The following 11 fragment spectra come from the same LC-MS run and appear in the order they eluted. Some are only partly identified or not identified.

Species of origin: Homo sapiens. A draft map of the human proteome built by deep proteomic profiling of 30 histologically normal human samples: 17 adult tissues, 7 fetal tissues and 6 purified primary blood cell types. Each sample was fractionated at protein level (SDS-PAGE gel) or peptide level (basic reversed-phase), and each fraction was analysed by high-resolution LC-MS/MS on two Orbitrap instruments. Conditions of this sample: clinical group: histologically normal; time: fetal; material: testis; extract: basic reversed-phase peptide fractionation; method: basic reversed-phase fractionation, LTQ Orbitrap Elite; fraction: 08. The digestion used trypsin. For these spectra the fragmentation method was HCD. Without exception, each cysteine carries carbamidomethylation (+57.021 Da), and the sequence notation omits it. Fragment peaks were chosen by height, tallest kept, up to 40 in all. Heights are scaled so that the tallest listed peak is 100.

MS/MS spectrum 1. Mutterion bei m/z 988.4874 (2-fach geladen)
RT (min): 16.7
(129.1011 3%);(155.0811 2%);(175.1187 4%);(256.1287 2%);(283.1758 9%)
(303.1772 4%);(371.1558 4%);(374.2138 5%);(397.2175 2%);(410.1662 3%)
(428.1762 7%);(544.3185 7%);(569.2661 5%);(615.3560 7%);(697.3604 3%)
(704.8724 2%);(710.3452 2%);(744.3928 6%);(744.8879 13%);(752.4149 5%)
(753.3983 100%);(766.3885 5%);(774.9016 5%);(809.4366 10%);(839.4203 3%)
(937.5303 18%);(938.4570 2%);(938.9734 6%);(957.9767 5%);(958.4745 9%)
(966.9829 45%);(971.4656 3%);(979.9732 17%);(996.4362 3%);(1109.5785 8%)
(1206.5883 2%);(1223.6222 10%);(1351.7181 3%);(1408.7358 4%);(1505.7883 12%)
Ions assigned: y1 +R 175.1187; y3 +GA 303.1772; y4 +A 374.2138; y6 +GL 544.3185; y7 +A 615.3560; y8 +H 752.4149; y9 +G 809.4366; y10 +K 937.5303; y12 +GD 1109.5785; y13 +N 1223.6222; y14 +K 1351.7181; y15 +G 1408.7358; y15^2 704.8724; y16 +P 1505.7883; y16^2 753.3983; y18^2 +GD 839.4203; y13-NH3 1206.5883; y16-H2O^2 744.3928; y16-NH3^2 744.8879; p-NH3^2 979.9732; int. PG 155.0811; int. PTG 256.1287; int. PGK 283.1758; int. PTGD 371.1558; int. PGKN 397.2175; int. PGKNGD 569.2661
Sequence: [Carbamyl]-GPTGDPGKNGDKGHAGLAGAR
Conf.: 99%
Matched intensity: 72% | Bond coverage: 14 of 20

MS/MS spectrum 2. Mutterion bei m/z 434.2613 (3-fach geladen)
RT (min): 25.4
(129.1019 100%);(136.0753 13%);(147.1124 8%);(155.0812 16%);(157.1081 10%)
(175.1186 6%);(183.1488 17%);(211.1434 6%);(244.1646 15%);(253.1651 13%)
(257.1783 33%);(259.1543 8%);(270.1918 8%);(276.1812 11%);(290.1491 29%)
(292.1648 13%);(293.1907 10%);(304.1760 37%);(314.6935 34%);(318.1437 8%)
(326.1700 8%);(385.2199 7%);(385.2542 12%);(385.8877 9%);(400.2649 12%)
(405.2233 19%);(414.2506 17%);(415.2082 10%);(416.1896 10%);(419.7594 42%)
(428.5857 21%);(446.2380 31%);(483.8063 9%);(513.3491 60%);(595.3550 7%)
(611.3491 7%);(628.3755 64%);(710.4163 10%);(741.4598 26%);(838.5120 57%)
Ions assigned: y1 +K 147.1124; y2 +P 244.1646; y3 +R 400.2649; y4 +L 513.3491; y4^2 257.1783; y5 +D 628.3755; y5^2 314.6935; y6 +L 741.4598; y7 +P 838.5120; y7^2 419.7594; y8^2 +K 483.8063; y1-H2O 129.1019; y5-NH3 611.3491; b2-NH3 318.1437; b3-NH3 446.2380; p-NH3^3 428.5857; int. PL-CO 183.1488; int. PL 211.1434; int. LR 270.1918; int. YK 292.1648; int. PLD 326.1700; int. DLR 385.2199; int. PLDLR 595.3550; imm Y 136.0753
Sequence: [Carbamyl]-KYKPLDLRPK
Conf.: 99%
Matched intensity: 73% | Bond coverage: 8 of 9

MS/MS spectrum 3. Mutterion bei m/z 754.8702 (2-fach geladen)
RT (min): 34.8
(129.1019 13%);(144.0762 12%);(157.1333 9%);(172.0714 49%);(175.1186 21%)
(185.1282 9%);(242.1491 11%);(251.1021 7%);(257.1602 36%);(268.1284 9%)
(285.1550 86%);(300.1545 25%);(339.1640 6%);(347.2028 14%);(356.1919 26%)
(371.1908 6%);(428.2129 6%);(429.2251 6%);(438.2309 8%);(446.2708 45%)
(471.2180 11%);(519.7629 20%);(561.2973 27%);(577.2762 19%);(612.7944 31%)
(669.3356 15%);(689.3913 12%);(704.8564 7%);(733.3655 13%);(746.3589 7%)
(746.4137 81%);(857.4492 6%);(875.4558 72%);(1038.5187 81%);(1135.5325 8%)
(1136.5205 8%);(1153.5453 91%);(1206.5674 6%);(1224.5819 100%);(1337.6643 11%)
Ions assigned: y1 +R 175.1186; y3 +AT 347.2028; y4 +V 446.2708; y5 +D 561.2973; y6 +K 689.3913; y7 +G 746.4137; y8 +E 875.4558; y8^2 438.2309; y9 +Y 1038.5187; y9^2 519.7629; y10 +D 1153.5453; y10^2 577.2762; y11 +A 1224.5819; y11^2 612.7944; y12 +L 1337.6643; y12^2 669.3356; y13^2 +A 704.8564; b2 +[Carbamyl]-GA 172.0714; b3 +L 285.1550; b4 +A 356.1919; b5 +D 471.2180; y8-H2O 857.4492; y8-H2O^2 429.2251; y10-H2O 1135.5325; y10-NH3 1136.5205; y11-H2O 1206.5674; a2 144.0762; a3 257.1602; p-NH3^2 746.3589; int. AL-CO 157.1333; int. AL 185.1282; int. LAD 300.1545; int. ALAD 371.1908
Sequence: [Carbamyl]-GALADYEGKDVATR
Conf.: 99%
Matched intensity: 94% | Bond coverage: 12 of 13

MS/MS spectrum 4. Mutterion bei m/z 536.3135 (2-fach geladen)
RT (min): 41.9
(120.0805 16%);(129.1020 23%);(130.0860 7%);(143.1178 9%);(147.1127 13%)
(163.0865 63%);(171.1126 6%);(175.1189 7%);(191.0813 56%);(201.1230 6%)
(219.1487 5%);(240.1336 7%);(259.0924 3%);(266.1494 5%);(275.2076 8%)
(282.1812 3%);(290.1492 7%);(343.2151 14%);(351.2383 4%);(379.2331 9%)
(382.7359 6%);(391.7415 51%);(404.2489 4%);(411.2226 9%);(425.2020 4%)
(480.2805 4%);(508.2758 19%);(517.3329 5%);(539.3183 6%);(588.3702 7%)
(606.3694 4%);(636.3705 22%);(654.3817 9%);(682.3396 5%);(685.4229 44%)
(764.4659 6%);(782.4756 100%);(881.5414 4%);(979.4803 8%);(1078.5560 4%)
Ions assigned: y1 +K 147.1127; y2 +K 275.2076; y3 +E 404.2489; y4 +L 517.3329; y5 +A 588.3702; y6 +P 685.4229; y6^2 343.2151; y7 +P 782.4756; y7^2 391.7415; y8 +V 881.5414; b1 +[Carbamyl]-F 191.0813; b2 +V 290.1492; y1-H2O 129.1020; y1-NH3 130.0860; y7-H2O 764.4659; y7-H2O^2 382.7359; a1 163.0865; int. PPA 266.1494; int. PAL 282.1812; int. PPAL 379.2331; int. PALE 411.2226; int. PPALE 508.2758; int. PALEK 539.3183; int. PPALEK 636.3705; imm F 120.0805
Sequence: [Carbamyl]-FVPPALEKK
Conf.: 99%
Matched intensity: 86% | Bond coverage: 8 of 8

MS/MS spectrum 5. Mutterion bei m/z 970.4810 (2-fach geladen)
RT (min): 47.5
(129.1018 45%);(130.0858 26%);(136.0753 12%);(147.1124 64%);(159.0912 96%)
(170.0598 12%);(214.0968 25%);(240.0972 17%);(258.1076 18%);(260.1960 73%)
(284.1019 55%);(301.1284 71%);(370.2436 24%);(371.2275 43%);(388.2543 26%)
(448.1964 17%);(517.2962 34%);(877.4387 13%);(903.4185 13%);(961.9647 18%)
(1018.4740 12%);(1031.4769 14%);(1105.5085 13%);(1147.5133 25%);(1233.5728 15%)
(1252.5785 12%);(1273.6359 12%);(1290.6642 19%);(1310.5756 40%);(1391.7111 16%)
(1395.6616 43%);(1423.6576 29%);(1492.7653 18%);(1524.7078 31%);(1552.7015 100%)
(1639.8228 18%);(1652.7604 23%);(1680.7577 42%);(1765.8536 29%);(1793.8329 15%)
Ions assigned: y1 +K 147.1124; y2 +L 260.1960; y3 +Q 388.2543; y4 +E 517.2962; y10 1290.6642; y11 +T 1391.7111; y12 +T 1492.7653; y13 +F 1639.8228; y14^2 +N 877.4387; b2 +WN 301.1284; b3 +F 448.1964; b8 1018.4740; b9 +E 1147.5133; b10 +Y 1310.5756; b11 +I 1423.6576; b12 +E 1552.7015; b13 +Q 1680.7577; b14 +L 1793.8329; y1-H2O 129.1018; y1-NH3 130.0858; y3-H2O 370.2436; y3-NH3 371.2275; y10-NH3 1273.6359; b2-NH3 284.1019; a11 1395.6616; a12 1524.7078; a13 1652.7604; a14 1765.8536; p-NH3^2 961.9647; int. EQ-H2O 240.0972; int. EQ 258.1076; imm Y 136.0753; imm W 159.0912
Sequence: WNFTTPRDEYIEQLK
Conf.: 99%
Matched intensity: 92% | Bond coverage: 12 of 14

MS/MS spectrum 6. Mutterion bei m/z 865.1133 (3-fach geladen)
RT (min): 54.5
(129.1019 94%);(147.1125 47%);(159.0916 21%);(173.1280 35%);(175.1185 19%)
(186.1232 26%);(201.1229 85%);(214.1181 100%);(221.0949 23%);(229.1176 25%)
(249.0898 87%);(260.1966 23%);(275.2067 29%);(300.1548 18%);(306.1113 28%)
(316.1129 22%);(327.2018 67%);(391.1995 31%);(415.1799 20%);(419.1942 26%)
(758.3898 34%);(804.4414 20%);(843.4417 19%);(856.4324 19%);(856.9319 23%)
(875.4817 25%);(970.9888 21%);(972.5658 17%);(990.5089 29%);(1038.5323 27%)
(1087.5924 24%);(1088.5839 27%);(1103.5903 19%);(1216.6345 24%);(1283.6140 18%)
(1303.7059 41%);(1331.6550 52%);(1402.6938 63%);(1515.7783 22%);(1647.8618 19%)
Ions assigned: y1 +K 147.1125; y2 +K 275.2067; y7 804.4414; y8 +A 875.4817; y9 +D 990.5089; y10 +L 1103.5903; y12 +SL 1303.7059; y15 +DTK 1647.8618; y19^2 1038.5323; b2 +M[Oxidation]T 249.0898; b3 +G 306.1113; b4 +L 419.1942; y1-H2O 129.1019; a2 221.0949; a4 391.1995; int. AID 300.1548; int. DEA 316.1129; int. VDEA 415.1799
Sequence: M[Oxidation]TGLVDEAIDTKSLLDASEEAIKK
Conf.: 99%
Matched intensity: 44% | Bond coverage: 12 of 23

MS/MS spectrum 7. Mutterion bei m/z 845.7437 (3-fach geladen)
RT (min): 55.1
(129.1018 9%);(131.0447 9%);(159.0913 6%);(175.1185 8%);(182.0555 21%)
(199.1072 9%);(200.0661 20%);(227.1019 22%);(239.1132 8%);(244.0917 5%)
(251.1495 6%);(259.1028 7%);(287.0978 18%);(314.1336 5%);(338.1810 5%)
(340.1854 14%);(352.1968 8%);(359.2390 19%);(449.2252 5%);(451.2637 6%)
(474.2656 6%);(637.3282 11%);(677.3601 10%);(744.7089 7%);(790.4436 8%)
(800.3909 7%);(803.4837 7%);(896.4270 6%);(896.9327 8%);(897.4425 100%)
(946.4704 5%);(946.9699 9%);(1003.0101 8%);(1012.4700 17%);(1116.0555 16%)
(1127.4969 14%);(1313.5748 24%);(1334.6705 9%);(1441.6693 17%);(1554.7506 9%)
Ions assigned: y1 +R 175.1185; y3 +IA 359.2390; y4 +D 474.2656; y5 +Y 637.3282; y6 +Y 800.3909; y7 +P 897.4425; y7^2 449.2252; y8 +D 1012.4700; y9 +D 1127.4969; y10 +W 1313.5748; y11 +K 1441.6693; y12 +L 1554.7506; y14^2 +TH 896.9327; y15^2 +V 946.4704; y16^2 +L 1003.0101; y18^2 +PE 1116.0555; b1 +[Carbamyl]-S 131.0447; b2-H2O 200.0661; b3-H2O 287.0978; int. PE-CO 199.1072; int. PE 227.1019; int. TH 239.1132; int. HL 251.1495; int. SPE 314.1336; int. VTH 338.1810; int. PEL 340.1854; int. THL 352.1968; int. LVTH 451.2637; int. PELVTH 677.3601; imm W 159.0913; y15^2 M+1 946.9699
Sequence: [Carbamyl]-SSSPELVTHLKWDDPYYDIAR
Conf.: 99%
Matched intensity: 84% | Bond coverage: 16 of 20

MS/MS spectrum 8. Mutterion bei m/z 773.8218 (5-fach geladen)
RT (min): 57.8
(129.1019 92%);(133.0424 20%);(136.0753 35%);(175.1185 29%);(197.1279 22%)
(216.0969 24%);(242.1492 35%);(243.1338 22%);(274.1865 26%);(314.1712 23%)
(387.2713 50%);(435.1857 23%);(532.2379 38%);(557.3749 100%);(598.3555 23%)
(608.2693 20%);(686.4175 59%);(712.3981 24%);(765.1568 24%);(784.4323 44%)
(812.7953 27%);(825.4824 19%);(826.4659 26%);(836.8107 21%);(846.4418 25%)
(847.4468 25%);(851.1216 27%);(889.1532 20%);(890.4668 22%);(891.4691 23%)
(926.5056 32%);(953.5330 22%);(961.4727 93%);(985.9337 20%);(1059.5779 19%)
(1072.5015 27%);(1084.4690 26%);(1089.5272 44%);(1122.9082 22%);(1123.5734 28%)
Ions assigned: y1 +R 175.1185; y2 +V 274.1865; y3 +I 387.2713; y5 +GL 557.3749; y6 +E 686.4175; y7 +C 846.4418; y8 +D 961.4727; y9 +Q 1089.5272; b5 598.3555; b7 +GG 712.3981; b8 +L 825.4824; b9 +Q 953.5330; y9-NH3 1072.5015; int. LQ 242.1492; int. EL 243.1338; int. IAE 314.1712; imm C(cam) 133.0424; y7 M+1 847.4468
Sequence: KILQDGGLQVVEKQNLSKEELIAELQDCEGLIVR
Conf.: 90%
Matched intensity: 51% | Bond coverage: 12 of 33

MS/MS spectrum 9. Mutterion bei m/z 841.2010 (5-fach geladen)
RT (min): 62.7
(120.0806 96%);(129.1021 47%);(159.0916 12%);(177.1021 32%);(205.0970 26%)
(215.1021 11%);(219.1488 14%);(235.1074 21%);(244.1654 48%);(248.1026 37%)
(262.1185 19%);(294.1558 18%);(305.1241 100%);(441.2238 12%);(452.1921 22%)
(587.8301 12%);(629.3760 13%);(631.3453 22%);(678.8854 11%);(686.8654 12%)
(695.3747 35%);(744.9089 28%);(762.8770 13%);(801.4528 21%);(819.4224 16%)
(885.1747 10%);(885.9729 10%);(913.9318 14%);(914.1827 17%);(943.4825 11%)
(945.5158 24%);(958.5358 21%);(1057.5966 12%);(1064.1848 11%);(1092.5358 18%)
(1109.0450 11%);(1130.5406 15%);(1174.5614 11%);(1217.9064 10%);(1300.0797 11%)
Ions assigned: y2 +PK 244.1654; y5 +WAK 629.3760; y8 +TLD 958.5358; y9 +V 1057.5966; y12^2 +GNK 678.8854; y16^2 885.9729; y17^2 +D 943.4825; y20^2 +AME 1109.0450; y30^3 1092.5358; y31^3 +N 1130.5406; y33^3 +DF 1217.9064; b2 +[Carbamyl]-GF 248.1026; b3 +G 305.1241; b4 +F 452.1921; y1-H2O 129.1021; int. FG-CO 177.1021; int. FG 205.0970; int. VD 215.1021; int. FN 262.1185; imm F 120.0806; imm W 159.0916
Sequence: [Carbamyl]-GFGFVDFNSEEDAKAAKEAMEDGEIDGNKVTLDWAKPK
Conf.: 90%
Matched intensity: 64% | Bond coverage: 14 of 37

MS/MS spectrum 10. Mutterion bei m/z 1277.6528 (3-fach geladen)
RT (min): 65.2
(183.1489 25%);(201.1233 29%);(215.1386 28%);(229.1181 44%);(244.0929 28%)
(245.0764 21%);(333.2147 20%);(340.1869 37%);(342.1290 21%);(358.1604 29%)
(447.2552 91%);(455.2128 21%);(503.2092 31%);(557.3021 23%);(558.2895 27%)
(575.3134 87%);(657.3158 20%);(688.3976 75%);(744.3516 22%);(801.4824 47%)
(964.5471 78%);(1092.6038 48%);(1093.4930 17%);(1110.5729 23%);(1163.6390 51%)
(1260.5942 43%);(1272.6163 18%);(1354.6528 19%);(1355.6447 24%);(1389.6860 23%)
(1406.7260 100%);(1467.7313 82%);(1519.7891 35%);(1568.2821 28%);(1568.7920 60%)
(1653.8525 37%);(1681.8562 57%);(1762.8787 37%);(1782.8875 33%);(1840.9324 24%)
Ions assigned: y3 +SVK 333.2147; y4 +N 447.2552; y5 +Q 575.3134; y6 +L 688.3976; y7 +L 801.4824; y8 +Y 964.5471; y9 +Q 1092.6038; y10 +A 1163.6390; y12 +QN[Deamidated] 1406.7260; b2 +ID 229.1181; b3 +E 358.1604; b4 +P 455.2128; b12 1354.6528; b13 +I 1467.7313; b14 +T 1568.7920; b15 +I 1681.8562; y5-H2O 557.3021; y5-NH3 558.2895; a2 201.1233; int. IT 215.1386; int. QD 244.0929; int. DE 245.0764; int. EPL 340.1869; int. DEP 342.1290; b12 M+1 1355.6447
Sequence: IDEPLEGSEDRIITITGTQDQIQN[Deamidated]AQYLLQNSVK
Conf.: 70%
Runners-up: IDEPLEGSEDRIITITGTQDQIQ[Deamidated]NAQYLLQNSVK, probability 25%

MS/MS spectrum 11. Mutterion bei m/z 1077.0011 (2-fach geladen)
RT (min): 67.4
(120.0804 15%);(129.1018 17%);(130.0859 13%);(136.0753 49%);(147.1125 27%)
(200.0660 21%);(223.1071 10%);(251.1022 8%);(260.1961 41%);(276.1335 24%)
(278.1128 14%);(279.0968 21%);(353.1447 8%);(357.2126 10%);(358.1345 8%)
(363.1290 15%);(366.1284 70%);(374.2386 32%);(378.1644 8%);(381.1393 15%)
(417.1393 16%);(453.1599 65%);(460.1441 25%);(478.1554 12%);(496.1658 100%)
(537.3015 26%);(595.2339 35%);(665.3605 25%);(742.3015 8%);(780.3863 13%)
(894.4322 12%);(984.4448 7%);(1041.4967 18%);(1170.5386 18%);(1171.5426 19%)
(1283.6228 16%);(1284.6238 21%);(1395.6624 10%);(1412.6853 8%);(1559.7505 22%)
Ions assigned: y1 +K 147.1125; y2 +I 260.1961; y3 +N 374.2386; y4 +Y 537.3015; y6 +GA 665.3605; y7 +D 780.3863; y8 +N 894.4322; y9 +F 1041.4967; y10 +E 1170.5386; y11 +L 1283.6228; b3 +[Carbamyl]-SSY 381.1393; b4 +D 496.1658; b5 +V 595.2339; b6 +F 742.3015; y1-H2O 129.1018; y1-NH3 130.0859; y3-NH3 357.2126; b2-H2O 200.0660; b3-H2O 363.1290; b4-H2O 478.1554; a3 353.1447; int. SY-CO 223.1071; int. SY 251.1022; int. FQ 276.1335; int. YN 278.1128; int. YD 279.0968; int. NDGA 358.1345; int. SYD 366.1284; int. YDV 378.1644; imm F 120.0804; imm Y 136.0753; y10 M+1 1171.5426; y11 M+1 1284.6238
Sequence: [Carbamyl]-SSYDVFQLEFNDGAYNIK
Conf.: 99%
Matched intensity: 83% | Bond coverage: 14 of 17